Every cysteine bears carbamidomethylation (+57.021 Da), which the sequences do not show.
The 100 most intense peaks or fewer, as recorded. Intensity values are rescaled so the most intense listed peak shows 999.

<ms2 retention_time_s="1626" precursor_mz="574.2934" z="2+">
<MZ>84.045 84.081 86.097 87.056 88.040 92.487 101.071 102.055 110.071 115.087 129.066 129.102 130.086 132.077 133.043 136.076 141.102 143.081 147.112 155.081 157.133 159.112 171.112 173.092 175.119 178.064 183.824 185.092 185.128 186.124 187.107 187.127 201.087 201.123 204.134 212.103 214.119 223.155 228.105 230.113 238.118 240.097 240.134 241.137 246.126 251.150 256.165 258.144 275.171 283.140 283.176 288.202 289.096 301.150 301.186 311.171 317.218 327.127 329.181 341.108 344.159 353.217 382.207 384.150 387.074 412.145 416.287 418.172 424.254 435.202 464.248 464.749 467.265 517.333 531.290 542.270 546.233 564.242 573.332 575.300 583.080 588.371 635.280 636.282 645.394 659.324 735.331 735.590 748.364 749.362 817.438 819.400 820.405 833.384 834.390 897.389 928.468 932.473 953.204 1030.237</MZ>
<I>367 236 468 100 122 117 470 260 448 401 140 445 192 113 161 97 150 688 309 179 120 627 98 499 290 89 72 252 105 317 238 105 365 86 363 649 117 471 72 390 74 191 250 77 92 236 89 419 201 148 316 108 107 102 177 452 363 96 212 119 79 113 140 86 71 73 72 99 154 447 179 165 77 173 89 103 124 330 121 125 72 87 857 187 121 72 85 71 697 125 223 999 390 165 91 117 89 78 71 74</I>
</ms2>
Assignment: AASVALAECQK
How sure: secure
Modified residues: only the fixed ones
Calculated monoisotopic mass: 1146.5703 Da
Explained intensity: 50%
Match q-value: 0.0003
Protein's organism: Sparus aurata
Stretches of unproven order: none
Assignments: y(1) +K 147.112, y(2) +Q 275.171, y(3) +C 435.202, y(4) +E 564.242, y(5) +A 635.280, y(6) +L 748.364, y(7) +A 819.400, b(2) +AA 143.081, b(3) +S 230.113, b(4) +V 329.181, y(1)-H2O 129.102, y(1)-NH3 130.086, y(2)-NH3 258.144, y(3)-NH3 418.172, y(4)-H2O 546.233, b(3)-H2O 212.103, b(4)-H2O 311.171, b(5)-H2O 382.207, a(2) 115.087, a(4) 301.186, int ALA 256.165, immonium E-H2O 84.045, immonium K-NH3 84.081, immonium L/I 86.097, immonium Q 101.071, immonium E 102.055, immonium C(cam) 133.043, y(5) M+1 636.282, y(6) M+1 749.362, y(7) M+1 820.405

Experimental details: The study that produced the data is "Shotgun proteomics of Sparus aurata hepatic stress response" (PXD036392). The sample comes from Sparus aurata. Conditions of this sample: material: liver; trial: net handling; time: 45 days. The digesting enzyme was trypsin. Spectrometer: Q Exactive.